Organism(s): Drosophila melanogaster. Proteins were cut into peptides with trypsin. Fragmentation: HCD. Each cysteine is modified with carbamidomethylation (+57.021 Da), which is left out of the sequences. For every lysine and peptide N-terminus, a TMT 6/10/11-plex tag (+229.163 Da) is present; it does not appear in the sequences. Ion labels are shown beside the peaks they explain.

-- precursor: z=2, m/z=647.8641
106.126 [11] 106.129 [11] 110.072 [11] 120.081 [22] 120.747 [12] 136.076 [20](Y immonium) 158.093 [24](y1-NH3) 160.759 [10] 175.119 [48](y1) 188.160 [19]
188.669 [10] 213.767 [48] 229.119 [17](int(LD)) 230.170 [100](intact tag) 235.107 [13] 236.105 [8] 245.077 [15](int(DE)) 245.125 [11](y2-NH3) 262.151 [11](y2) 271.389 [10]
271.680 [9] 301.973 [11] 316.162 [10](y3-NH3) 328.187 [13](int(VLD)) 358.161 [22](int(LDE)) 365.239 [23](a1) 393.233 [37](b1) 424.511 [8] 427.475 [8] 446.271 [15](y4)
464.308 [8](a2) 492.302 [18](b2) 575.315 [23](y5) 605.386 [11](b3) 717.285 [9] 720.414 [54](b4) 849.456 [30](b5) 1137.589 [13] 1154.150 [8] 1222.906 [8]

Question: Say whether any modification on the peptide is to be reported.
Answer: Nope.

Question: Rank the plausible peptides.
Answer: YVLDELASR
How sure: 0.99
Also possible: none in contention

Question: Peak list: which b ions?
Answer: b1, b2, b3, b4 and b5.

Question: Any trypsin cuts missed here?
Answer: Zero missed sites.

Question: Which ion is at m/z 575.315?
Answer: The ion at m/z 575.315 is y5, corresponding to the last 5 residues (ELASR), charge 1+.

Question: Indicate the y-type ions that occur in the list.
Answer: y1, y2, y4 and y5.